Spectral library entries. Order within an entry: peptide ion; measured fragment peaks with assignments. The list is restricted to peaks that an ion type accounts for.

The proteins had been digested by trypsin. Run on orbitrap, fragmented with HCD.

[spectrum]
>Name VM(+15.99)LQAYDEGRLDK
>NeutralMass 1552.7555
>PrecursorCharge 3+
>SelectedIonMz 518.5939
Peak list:
1194.58 | 55 (y_10)
1177.56 | 50 (y_10-NH3)
1066.52 | 243 (y_9)
995.49 | 174 (y_8)
832.42 | 204 (y_7)
815.40 | 36 (y_7-NH3)
717.39 | 145 (y_6)
705.33 | 65 (b_6-NH3)
589.29 | 111 (y_10-NH3(2+))
588.79 | 48 (y_10-H2O(2+))
588.35 | 96 (y_5)
498.25 | 34 (y_8(2+))
389.19 | 43 (M(+15.99)LQ internal)
360.20 | 34 (b_3)
313.19 | 50 (LQA internal)
296.20 | 34 (b_3-CH4SO)
247.11 | 159 (b_2)
183.11 | 99 (b_2-CH4SO)
147.11 | 184 (y_1)
136.08 | 1000 (Y immonium)
130.09 | 136 (y_1-NH3)
129.10 | 468 (y_1-H2O)
102.06 | 104 (E immonium)
101.07 | 130 (Q immonium)
Match confidence: very strong

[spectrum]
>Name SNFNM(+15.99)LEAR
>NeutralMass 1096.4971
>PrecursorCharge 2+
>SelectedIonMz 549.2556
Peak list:
896.43 | 185 (y_7)
832.44 | 460 (y_7-CH4SO)
749.36 | 251 (y_6)
685.37 | 559 (y_6-CH4SO)
571.32 | 257 (y_5-CH4SO)
488.29 | 248 (y_4)
375.20 | 235 (y_3)
246.16 | 287 (y_2)
202.08 | 585 (b_2)
185.06 | 157 (b_2-NH3)
175.12 | 474 (y_1)
174.09 | 154 (a_2)
158.09 | 99 (y_1-NH3)
120.08 | 1000 (F immonium)
102.06 | 525 (E immonium)
Match confidence: very strong

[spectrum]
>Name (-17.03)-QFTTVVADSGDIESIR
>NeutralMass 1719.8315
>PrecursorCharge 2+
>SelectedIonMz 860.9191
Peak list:
1260.64 | 124 (y_12)
1161.58 | 949 (y_11)
1143.57 | 59 (y_11-H2O)
1062.51 | 975 (y_10)
1044.49 | 50 (y_10-H2O)
991.47 | 352 (y_9)
876.44 | 503 (y_8)
789.41 | 132 (y_7)
732.39 | 31 (y_6)
617.36 | 315 (y_5)
560.28 | 65 (b_5)
542.26 | 325 (b_5-H2O)
532.27 | 31 (a_5)
504.28 | 67 (y_4)
461.20 | 208 (b_4)
443.19 | 1000 (b_4-H2O)
433.21 | 51 (a_4)
375.23 | 178 (y_3)
375.11 | 43 (DSGD internal)
360.16 | 197 (b_3)
342.14 | 114 (b_3-H2O)
332.16 | 31 (a_3)
288.20 | 54 (y_2)
286.14 | 35 (VAD internal)
259.11 | 103 (b_2)
231.11 | 118 (a_2)
201.12 | 107 (TV internal)
199.14 | 54 (VV internal)
175.12 | 281 (y_1)
173.13 | 158 (TV-CO internal)
171.15 | 88 (VV-CO internal)
171.11 | 114 (VA internal)
143.12 | 78 (VA-CO internal)
120.08 | 147 (F immonium)
102.05 | 33 (E immonium)
Match confidence: very strong

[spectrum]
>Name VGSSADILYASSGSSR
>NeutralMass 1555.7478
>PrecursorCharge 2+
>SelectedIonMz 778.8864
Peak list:
1457.70 | 106 (y_15)
1400.67 | 49 (y_14)
1313.64 | 117 (y_13)
1226.61 | 203 (y_12)
1155.57 | 430 (y_11)
1040.55 | 342 (y_10)
927.46 | 1000 (y_9)
909.45 | 47 (y_9-H2O)
814.37 | 973 (y_8)
797.35 | 43 (y_8-NH3)
796.37 | 50 (y_8-H2O)
651.31 | 544 (y_7)
630.31 | 53 (b_7)
602.32 | 44 (a_7)
580.27 | 244 (y_6)
517.23 | 195 (b_6)
499.22 | 107 (b_6-H2O)
493.24 | 84 (y_5)
476.21 | 44 (y_5-NH3)
406.21 | 70 (y_4)
387.19 | 45 (SADI internal)
384.19 | 45 (b_5-H2O)
361.14 | 143 (SSAD internal)
313.15 | 90 (b_4-H2O)
303.13 | 69 (GSSA internal)
300.16 | 63 (ADI internal)
274.11 | 172 (SAD internal)
262.15 | 49 (y_2)
245.13 | 41 (y_2-NH3)
244.13 | 119 (b_3)
229.12 | 76 (DI internal)
226.12 | 63 (b_3-H2O)
201.12 | 78 (DI-CO internal)
175.12 | 194 (y_1)
175.07 | 89 (SS internal)
159.08 | 109 (SA internal)
158.09 | 53 (y_1-NH3)
157.10 | 225 (b_2)
157.06 | 52 (SS-H2O internal)
145.06 | 44 (GS internal)
136.08 | 178 (Y immonium)
131.08 | 67 (SA-CO internal)
129.10 | 183 (a_2)
Match confidence: very strong